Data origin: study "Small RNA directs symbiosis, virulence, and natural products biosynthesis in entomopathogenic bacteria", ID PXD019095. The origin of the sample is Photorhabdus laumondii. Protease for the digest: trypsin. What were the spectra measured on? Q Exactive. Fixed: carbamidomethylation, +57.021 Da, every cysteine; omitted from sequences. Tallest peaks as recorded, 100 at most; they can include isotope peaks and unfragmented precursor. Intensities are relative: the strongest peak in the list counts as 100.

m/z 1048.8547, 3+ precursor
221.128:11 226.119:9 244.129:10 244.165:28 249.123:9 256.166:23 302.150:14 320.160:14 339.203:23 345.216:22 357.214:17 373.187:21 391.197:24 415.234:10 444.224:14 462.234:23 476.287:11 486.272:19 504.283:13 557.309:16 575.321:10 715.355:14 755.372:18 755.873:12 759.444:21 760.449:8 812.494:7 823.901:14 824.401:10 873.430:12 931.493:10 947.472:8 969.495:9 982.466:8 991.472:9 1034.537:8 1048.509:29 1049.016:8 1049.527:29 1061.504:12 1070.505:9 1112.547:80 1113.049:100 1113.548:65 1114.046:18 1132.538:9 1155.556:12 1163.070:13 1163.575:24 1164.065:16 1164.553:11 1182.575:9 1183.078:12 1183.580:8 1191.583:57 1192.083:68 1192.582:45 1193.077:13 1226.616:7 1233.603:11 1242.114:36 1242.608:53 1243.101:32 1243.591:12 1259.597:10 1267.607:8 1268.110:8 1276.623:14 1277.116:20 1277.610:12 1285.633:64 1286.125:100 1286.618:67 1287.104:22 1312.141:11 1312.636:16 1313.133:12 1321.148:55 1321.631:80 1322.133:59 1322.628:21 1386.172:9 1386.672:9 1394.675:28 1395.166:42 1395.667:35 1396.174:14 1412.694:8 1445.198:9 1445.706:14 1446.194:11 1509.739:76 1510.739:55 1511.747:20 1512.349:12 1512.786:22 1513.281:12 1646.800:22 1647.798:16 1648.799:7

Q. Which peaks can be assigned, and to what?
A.
internal TF-28: 221.128
internal AAT-18: 226.119
internal AAT: 244.129
y2: 244.165
internal TF: 249.123
b3: 256.166
internal LGM: 302.150
internal ATF: 320.160
b4-18: 339.203
y3: 345.216
b4: 357.214
internal AATF: 391.197
internal LGMI: 415.234
a5: 476.287
b5-18: 486.272
b5: 504.283
b6-18: 557.309
b6: 575.321
internal PSFFVH: 715.355
y15(2+): 755.372
y15(2+) 13C: 755.873
y7: 759.444
y7 13C: 760.449
y16(2+): 823.901
y16(2+) 13C: 824.401
y17(2+): 873.430
y9: 931.493
y21(2+): 1112.547
y21(2+) 13C: 1113.049
y21(2+) 13C2: 1113.548
y21(2+) 13C3: 1114.046
y22(2+): 1163.070
y22(2+) 13C: 1163.575
y22(2+) 13C2: 1164.065
y22(2+) 13C3: 1164.553
y23-18(2+): 1182.575
y23-18(2+) 13C: 1183.078
y23-18(2+) 13C2: 1183.580
y23(2+): 1191.583
y23(2+) 13C: 1192.083
y23(2+) 13C2: 1192.582
y23(2+) 13C3: 1193.077
y12: 1226.616
y24-17(2+): 1233.603
y24(2+): 1242.114
y24(2+) 13C: 1242.608
y24(2+) 13C2: 1243.101
y24(2+) 13C3: 1243.591
y25-18(2+): 1276.623
y25-18(2+) 13C: 1277.116
y25-18(2+) 13C2: 1277.610
y25(2+): 1285.633
y25(2+) 13C: 1286.125
y25(2+) 13C2: 1286.618
y25(2+) 13C3: 1287.104
y26-18(2+): 1312.141
y26-18(2+) 13C: 1312.636
y26-18(2+) 13C2: 1313.133
y26(2+): 1321.148
y26(2+) 13C: 1321.631
y26(2+) 13C2: 1322.133
y26(2+) 13C3: 1322.628
y27(2+): 1394.675
y27(2+) 13C: 1395.166
y27(2+) 13C2: 1395.667
y27(2+) 13C3: 1396.174
y14: 1412.694
y28(2+): 1445.198
y28(2+) 13C: 1445.706
y28(2+) 13C2: 1446.194
y15: 1509.739
y15 13C: 1510.739
y15 13C2: 1511.747
y16: 1646.800
y16 13C: 1647.798
y16 13C2: 1648.799

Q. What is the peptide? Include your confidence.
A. IAATFASTGTPSFFVHPGEASHGDLGMITPK
Posterior probability: 99%
Alternative assignments: none in contention

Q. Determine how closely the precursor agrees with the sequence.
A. The m/z should be 1048.8535 in theory, so the error is +1.2 ppm.

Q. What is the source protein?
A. Arabinose 5-phosphate isomerase (kdsD, A0A6L9JLF3), residues 61 to 91.

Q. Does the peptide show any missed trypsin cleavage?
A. It has none.

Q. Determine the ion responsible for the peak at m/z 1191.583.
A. You are looking at y23(2+) at m/z 1191.583, which corresponds to the last 23 residues (GTPSFFVHPGEASHGDLGMITPK), charge 2+.